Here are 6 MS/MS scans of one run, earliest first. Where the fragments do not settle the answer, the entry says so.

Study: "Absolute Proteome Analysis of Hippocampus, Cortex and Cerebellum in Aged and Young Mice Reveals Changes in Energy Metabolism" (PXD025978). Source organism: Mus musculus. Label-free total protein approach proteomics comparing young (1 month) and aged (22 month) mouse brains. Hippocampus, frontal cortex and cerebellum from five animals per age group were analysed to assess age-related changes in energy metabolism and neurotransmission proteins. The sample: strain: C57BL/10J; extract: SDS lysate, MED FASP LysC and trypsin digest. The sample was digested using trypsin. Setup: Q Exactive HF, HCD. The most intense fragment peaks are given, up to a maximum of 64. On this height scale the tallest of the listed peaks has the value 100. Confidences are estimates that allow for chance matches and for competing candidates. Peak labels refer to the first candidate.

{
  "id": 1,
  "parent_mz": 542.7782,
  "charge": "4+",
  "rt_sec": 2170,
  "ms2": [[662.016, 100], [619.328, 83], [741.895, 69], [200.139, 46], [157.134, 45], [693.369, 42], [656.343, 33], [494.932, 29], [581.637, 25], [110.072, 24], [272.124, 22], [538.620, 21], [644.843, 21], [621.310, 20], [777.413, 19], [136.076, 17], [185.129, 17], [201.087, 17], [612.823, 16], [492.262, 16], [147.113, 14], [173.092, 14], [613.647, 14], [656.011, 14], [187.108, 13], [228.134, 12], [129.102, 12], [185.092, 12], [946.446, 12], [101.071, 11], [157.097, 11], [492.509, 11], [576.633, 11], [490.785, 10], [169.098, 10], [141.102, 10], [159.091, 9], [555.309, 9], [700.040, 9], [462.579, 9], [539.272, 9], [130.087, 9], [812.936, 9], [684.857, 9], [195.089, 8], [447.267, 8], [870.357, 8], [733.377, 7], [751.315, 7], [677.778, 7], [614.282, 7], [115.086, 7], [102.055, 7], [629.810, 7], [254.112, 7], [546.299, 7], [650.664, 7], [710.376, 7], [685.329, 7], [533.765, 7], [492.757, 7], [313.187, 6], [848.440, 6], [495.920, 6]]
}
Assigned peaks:
147.113 y(1)
644.843 y(11)++
693.369 y(12)++
462.579 y(12)+++
741.895 y(13)++
494.932 y(13)+++
777.413 y(14)++
812.936 y(15)++
185.092 b(2)
272.124 b(3)
614.282 b(7)
129.102 y(1)-H2O
130.087 y(1)-NH3
684.857 y(12)-NH3++
733.377 y(13)-NH3++
254.112 b(3)-H2O
157.097 a(2)
102.055 imm(E)
Likeliest peptide: SPSAEAAAPPPGPRTRDNFTK with an M+1 precursor (strong, 90%)
Chemical formula: C93H147N29O31
Intensity explained: 29%
Organism: Mus musculus

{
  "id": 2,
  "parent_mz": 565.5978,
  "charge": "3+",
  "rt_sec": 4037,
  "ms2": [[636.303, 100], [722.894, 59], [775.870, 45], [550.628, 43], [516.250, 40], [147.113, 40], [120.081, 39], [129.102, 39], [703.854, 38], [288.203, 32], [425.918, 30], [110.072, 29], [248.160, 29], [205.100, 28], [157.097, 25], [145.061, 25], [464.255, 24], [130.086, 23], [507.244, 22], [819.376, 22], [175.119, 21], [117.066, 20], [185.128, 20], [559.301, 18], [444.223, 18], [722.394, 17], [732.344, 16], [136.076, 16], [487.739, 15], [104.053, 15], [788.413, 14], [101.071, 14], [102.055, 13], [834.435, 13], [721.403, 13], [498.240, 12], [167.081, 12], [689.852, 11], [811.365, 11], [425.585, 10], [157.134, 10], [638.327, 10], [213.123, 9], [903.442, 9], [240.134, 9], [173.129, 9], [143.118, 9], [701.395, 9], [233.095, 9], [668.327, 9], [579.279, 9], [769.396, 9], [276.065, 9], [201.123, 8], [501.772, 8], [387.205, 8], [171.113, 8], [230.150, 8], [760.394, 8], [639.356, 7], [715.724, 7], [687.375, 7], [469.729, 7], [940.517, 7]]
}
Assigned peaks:
147.113 y(1)
248.160 y(2)
464.255 y(4)
579.279 y(5)
636.303 y(6)
668.327 y(12)++
732.344 y(13)++
775.870 y(14)++
819.376 y(15)++
145.061 b(2)
516.250 b(5)
129.102 y(1)-H2O
130.086 y(1)-NH3
230.150 y(2)-H2O
498.240 b(5)-H2O
117.066 a(2)
276.065 internal GDC
101.071 imm(Q)
102.055 imm(E)
120.081 imm(F)
Likeliest peptide: GSSQREFN[Ammonia-loss]GLGDCLTK (moderate, 65%)

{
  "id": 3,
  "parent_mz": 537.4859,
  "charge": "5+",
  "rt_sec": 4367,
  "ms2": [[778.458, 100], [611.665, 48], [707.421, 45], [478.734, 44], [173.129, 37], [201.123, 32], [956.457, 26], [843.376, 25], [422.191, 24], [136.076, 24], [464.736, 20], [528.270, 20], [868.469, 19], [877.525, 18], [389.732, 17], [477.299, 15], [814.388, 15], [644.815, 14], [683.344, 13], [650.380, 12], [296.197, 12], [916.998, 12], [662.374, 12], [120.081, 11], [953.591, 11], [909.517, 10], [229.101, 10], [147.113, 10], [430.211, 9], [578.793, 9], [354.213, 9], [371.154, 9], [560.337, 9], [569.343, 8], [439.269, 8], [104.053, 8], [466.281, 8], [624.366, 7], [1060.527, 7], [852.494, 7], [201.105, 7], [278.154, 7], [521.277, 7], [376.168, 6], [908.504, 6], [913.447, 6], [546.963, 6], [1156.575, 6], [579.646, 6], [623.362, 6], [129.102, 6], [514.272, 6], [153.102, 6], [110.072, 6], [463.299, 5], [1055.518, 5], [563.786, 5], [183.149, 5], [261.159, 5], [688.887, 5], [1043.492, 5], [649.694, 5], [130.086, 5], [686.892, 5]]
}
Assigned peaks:
147.113 y(1)
683.344 y(6)
814.388 y(7)
1060.527 y(9)
644.815 y(11)++
430.211 y(11)+++
953.591 b(10)
477.299 b(10)++
662.374 b(14)++
129.102 y(1)-H2O
130.086 y(1)-NH3
1043.492 y(9)-NH3
560.337 b(12)-H2O++
688.887 b(15)-H2O++
104.053 imm(M)
110.072 imm(H)
120.081 imm(F)
Likeliest peptide: GGAKRVIISAPSADAPMFVMGVNHEK with an M+1 precursor (strong, 90%)
Chemical formula: C117H192N34O34S2
Intensity explained: 18%

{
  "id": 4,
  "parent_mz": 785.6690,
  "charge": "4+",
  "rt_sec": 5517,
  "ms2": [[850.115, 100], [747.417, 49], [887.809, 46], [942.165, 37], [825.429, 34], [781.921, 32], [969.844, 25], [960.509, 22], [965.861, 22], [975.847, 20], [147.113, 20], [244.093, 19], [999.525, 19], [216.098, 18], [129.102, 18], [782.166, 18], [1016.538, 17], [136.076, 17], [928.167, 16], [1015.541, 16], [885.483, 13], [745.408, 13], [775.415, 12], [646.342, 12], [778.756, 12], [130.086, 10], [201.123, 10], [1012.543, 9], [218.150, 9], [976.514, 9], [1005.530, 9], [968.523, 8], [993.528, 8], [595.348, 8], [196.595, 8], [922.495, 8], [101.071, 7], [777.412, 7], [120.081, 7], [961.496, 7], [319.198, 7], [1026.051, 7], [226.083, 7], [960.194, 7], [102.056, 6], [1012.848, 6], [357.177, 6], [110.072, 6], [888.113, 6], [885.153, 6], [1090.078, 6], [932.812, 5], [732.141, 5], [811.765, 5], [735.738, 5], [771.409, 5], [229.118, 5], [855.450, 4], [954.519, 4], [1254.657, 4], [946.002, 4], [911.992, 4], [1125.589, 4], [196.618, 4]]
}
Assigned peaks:
147.113 y(1)
646.342 y(5)
745.408 y(6)
960.509 y(8)
885.153 y(22)+++
928.167 y(23)+++
965.861 y(24)+++
244.093 b(2)
357.177 b(3)
855.450 b(14)++
911.992 b(15)++
976.514 b(16)++
1026.051 b(17)++
1090.078 b(18)++
129.102 y(1)-H2O
130.086 y(1)-NH3
226.083 b(2)-H2O
216.098 a(2)
101.071 imm(Q)
102.056 imm(E)
885.483 y(22)+++ isotope
Likeliest peptide: NELETENRLVNQRLLEVQSQVEELQK with an M+1 precursor (strong, 90%)
Chemical formula: C132H224N40O48
Intensity explained: 28%
Organism: Mus musculus

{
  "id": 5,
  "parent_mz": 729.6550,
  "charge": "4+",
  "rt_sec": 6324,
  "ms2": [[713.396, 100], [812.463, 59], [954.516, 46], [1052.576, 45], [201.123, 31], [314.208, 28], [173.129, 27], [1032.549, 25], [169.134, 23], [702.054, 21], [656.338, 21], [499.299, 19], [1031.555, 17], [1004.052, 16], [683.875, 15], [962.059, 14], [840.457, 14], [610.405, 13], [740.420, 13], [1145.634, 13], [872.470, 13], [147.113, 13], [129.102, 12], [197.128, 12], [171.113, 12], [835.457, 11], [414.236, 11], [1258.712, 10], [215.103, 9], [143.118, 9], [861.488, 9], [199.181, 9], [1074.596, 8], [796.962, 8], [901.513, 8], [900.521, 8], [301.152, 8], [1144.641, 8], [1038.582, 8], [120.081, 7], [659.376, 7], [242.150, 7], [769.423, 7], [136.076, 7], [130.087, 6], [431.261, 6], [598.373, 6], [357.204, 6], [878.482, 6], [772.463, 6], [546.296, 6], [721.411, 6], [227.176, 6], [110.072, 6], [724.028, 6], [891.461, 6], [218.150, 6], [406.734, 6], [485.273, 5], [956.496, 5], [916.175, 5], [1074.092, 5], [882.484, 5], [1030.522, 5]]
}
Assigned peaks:
147.113 y(1)
301.152 y(3)
414.236 y(4)
485.273 y(5)
656.338 y(7)
769.423 y(8)
840.457 y(9)
683.875 y(14)++
740.420 y(15)++
796.962 y(16)++
861.488 y(17)++
954.516 y(19)++
1004.052 y(20)++
1052.576 y(21)++
702.054 y(21)+++
499.299 b(5)
598.373 b(6)
713.396 b(7)
357.204 b(7)++
812.463 b(8)
406.734 b(8)++
1038.582 b(20)++
1074.092 b(21)++
129.102 y(1)-H2O
130.087 y(1)-NH3
143.118 internal LG-CO
169.134 internal VP-CO
171.113 internal LG
197.128 internal VP
199.181 internal LL-CO
215.103 internal VD
227.176 internal LL
242.150 internal GAI
1074.596 b(21)++ isotope
Likeliest peptide: RTGAIVDVPVGEELLGRVVDALGNAID[Dehydrated]GK (strong, 85%)
Chemical formula: C127H215N37O41
Mass error: +1.1 ppm
Intensity explained: 64%
Organism: Mus musculus

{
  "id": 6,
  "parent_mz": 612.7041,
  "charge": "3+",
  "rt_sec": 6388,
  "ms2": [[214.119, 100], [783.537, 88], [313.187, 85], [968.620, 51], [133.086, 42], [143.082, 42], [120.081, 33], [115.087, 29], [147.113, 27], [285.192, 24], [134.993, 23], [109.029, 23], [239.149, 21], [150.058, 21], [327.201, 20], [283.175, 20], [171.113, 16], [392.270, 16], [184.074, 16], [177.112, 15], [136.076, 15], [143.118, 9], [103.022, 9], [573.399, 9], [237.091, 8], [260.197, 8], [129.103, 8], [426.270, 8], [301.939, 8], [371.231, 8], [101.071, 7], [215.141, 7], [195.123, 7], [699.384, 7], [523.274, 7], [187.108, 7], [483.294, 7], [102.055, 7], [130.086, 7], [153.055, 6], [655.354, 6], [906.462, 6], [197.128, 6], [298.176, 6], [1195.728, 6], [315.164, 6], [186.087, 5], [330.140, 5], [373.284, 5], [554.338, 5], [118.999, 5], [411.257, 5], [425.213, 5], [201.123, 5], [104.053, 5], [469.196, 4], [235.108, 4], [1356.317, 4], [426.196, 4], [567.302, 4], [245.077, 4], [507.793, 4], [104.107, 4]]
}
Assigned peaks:
147.113 y(1)
260.197 y(2)
373.284 y(3)
573.399 y(5)
783.537 y(7)
392.270 y(7)++
968.620 y(9)
1195.728 y(12)
143.082 b(1)
214.119 b(2)
313.187 b(3)
426.270 b(4)
483.294 b(5)
554.338 b(6)
129.103 y(1)-H2O
130.086 y(1)-NH3
115.087 a(1)
285.192 a(3)
143.118 internal AV-CO
171.113 internal AV
186.087 internal GQ
201.123 internal LS
298.176 internal PLS
315.164 internal SGGI
101.071 imm(Q)
Likeliest peptide: [Carbamyl]-VAVLGASGGIGQPLSLLLK (strong, 85%)
Chemical formula: C83H146N22O24
Mass error: +1.3 ppm
Intensity explained: 59%
Organism: Mus musculus